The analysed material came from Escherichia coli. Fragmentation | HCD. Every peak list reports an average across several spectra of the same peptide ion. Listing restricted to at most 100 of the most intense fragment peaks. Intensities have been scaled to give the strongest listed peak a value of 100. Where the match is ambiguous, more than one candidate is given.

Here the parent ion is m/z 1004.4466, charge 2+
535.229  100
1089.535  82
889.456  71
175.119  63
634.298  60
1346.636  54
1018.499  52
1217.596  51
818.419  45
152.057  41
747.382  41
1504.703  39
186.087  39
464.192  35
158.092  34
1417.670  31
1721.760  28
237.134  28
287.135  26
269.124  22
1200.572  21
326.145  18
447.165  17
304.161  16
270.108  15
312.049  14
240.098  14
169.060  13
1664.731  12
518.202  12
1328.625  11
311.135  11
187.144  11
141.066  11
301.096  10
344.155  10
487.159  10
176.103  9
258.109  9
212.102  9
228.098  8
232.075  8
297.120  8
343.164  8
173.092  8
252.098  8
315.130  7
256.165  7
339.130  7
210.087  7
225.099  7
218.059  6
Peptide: NATGC[Carbamidomethyl]SAEQAEAALVAC[Carbamidomethyl]ER - almost certain
Explained intensity: 85% | Cleavages seen: 17 of 18
What each peak is: a2 158.09, b2-NH3 169.06, int. AT 173.09, y1 175.12, b2 186.09, int. GC[Carbamidomethyl] 218.06, int. AC[Carbamidomethyl] 232.08, int. EQ-H2O 240.10, int. AAL 256.17, int. EQ 258.11, b3-H2O 269.12, b3-NH3 270.11, b3 287.14, y2 304.16, b4-H2O 326.15, int. AEAA 343.16, b4 344.16, y3-NH3 447.17, y3 464.19, b5-NH3 487.16, y4-NH3 518.20, y4 535.23, y5 634.30, y6 747.38, y7 818.42, y8 889.46, y9 1018.50, y10 1089.54, y11-NH3 1200.57, y11 1217.60, y12-H2O 1328.63, y12 1346.64, y13 1417.67, y14 1504.70, y15 1664.73, y16 1721.76